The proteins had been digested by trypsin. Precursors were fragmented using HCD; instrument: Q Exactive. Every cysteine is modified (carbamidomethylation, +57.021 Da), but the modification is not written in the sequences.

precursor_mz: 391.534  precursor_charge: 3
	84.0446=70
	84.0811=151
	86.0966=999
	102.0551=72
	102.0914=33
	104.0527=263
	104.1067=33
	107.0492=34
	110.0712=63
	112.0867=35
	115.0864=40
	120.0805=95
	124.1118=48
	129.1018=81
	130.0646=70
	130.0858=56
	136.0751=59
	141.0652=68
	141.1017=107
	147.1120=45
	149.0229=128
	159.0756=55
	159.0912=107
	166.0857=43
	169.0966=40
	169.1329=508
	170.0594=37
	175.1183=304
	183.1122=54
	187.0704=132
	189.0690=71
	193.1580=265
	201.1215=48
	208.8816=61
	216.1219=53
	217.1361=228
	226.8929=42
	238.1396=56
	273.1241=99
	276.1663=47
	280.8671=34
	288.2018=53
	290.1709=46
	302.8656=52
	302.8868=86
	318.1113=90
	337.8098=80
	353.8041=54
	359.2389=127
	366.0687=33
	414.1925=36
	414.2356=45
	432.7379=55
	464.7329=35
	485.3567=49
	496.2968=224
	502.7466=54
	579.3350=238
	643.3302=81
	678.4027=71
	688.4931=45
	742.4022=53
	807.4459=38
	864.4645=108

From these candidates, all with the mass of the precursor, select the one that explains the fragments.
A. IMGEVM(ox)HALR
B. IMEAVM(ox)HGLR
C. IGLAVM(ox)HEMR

Answer: A (IMGEVM(ox)HALR). Tally of matched b and y ions: 7 for A, 3 for B and 1 for C.

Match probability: 99%
Fragment assignments: 175.1183 = y1 | 288.2018 = y2 | 359.2389 = y3 | 496.2968 = y4 | 643.3302 = y5 | 742.4022 = y6 | 464.7329 = y8 2+ | 579.3350 = y5-CH4SO | 678.4027 = y6-CH4SO | 807.4459 = y7-CH4SO | 864.4645 = y8-CH4SO | 432.7379 = y8-CH4SO 2+ | 217.1361 = a2 | 318.1113 = internal-MGE | 84.0446 = immonium E-H2O | 86.0966 = immonium L/I | 102.0551 = immonium E | 104.0527 = immonium M | 110.0712 = immonium H | 112.0867 = immonium R-NH3